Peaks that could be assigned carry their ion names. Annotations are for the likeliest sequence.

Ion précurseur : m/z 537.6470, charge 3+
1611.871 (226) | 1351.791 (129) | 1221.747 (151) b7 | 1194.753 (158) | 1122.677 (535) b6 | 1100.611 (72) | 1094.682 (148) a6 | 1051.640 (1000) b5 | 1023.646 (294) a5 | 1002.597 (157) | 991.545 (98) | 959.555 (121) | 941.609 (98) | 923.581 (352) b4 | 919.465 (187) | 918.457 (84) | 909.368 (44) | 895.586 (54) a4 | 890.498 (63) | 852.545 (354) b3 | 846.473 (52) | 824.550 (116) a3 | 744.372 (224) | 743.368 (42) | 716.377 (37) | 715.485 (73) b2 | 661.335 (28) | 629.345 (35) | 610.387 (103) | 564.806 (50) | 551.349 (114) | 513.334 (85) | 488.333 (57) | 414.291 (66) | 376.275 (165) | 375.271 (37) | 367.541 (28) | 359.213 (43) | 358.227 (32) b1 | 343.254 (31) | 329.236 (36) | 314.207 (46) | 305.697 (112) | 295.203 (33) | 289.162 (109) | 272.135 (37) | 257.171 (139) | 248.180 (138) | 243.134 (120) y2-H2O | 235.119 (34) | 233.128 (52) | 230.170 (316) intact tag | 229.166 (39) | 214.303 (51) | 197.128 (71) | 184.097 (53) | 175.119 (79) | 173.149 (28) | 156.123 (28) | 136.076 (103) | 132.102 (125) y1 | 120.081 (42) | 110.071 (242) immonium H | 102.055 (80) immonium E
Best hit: (tmt)-QK(tmt)HAQAVEEL 0.99
Chemical formula: C65[13C]8H121N17[15N]2O21 | Monoisotopic mass: 1609.9194 Da | Precursor error: -0.1 ppm | Intensity explained: 51% | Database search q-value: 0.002 | Measured neutral mass: 1609.919 Da | Peptide ends: one end was not made by the enzyme

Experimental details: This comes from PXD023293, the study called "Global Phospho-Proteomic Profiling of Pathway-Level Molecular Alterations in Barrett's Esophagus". Organism: Homo sapiens. Conditions of this sample: material: esophageal biopsy; multiplexed: Barrett's esophagus, paired adjacent normal and non-Barrett's control biopsies. The protein sample was treated with trypsin for digestion. Note that the instrument was Q Exactive HF-X. Fragment peaks have been charge-reduced to 1+ wherever their charge could be determined.